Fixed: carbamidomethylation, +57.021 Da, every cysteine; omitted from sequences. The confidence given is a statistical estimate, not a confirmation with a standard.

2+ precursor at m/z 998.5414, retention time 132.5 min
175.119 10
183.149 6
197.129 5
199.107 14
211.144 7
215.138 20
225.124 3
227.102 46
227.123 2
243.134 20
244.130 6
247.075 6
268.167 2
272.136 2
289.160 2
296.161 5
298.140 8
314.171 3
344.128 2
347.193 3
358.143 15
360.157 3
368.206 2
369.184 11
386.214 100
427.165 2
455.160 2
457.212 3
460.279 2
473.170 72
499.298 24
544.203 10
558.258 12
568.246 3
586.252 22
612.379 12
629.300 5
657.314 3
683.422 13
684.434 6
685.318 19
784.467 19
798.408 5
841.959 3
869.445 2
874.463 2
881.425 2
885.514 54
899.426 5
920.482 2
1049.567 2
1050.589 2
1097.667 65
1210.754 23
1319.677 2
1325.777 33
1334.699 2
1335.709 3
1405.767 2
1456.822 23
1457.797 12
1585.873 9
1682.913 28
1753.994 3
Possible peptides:
1. ELAPEMDIVITTALIPNR	0.99
Modified residues: none; Chemical formula: C88H150N22O28S; Theoretical neutral mass: 1995.0711 Da; Explained intensity: 86%; Measured neutral mass: 1995.068 Da
What each peak is: 386.214 is y3; 473.170 is int PEMD; 1097.667 is y10; 885.514 is y8; 227.102 is int PE; 1325.777 is y12; 1682.913 is y15; 499.298 is y4; 1456.822 is y13; 1210.754 is y11; 586.252 is int PEMDI; 215.138 is a2; 243.134 is b2; 685.318 is int PEMDIV; 784.467 is y7; 358.143 is int PEM; 199.107 is int PE-28; 683.422 is y6; 612.379 is y5; 369.184 is y3-17; 175.119 is y1; 1585.873 is y14; 298.140 is int APE; 211.144 is int IP; 183.149 is int IP-28; 247.075 is int MD; 296.161 is b3-18; 314.171 is b3; 841.959 is y15(2+); 225.124 is b2-18; 360.157 is int MDI; 289.160 is y2; 368.206 is y3-18; 272.136 is y2-17

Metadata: The study's record names Alteromonas macleodii and Ruegeria pomeroyi DSS-3. For digestion, trypsin was used. Tandem mass spectra were obtained on Orbitrap Fusion.